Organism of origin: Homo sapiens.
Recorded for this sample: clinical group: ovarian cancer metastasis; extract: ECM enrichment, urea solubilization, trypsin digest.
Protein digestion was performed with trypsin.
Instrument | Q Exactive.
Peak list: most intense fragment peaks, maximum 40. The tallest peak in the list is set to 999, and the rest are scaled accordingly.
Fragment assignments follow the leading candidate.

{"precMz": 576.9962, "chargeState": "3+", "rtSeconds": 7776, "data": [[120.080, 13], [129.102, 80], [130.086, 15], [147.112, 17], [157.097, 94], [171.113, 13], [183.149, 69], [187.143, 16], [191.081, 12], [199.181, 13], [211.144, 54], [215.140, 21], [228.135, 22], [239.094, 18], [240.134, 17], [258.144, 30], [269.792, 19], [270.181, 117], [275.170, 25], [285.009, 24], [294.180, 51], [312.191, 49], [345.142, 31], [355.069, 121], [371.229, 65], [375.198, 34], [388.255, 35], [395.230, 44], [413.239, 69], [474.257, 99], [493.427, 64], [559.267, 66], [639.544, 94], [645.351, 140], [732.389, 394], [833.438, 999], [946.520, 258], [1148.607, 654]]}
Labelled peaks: 833.438: y7, 1148.607: y10, 732.389: y6, 946.520: y8, 645.351: y5, 270.181: b2, 157.097: b1, 129.102: a1, 413.239: int(TPIT), 183.149: int(PI-CO), 371.229: b3, 211.144: int(PI), 294.180: int(LTP-H2O), 312.191: int(LTP), 388.255: y3, 345.142: int(SEQ), 258.144: y2-NH3, 275.170: y2, 215.140: int(LT), 147.112: y1, 187.143: int(LT-CO), 130.086: y1-NH3
Ranking:
1. [Carbamyl]-LLTPITTLTSEQIQK [probable]
Modified residues: carbamylation on the N-terminus
Precursor error: -0.1 ppm
Protein's organism: Homo sapiens
Observed mass: 1727.967 Da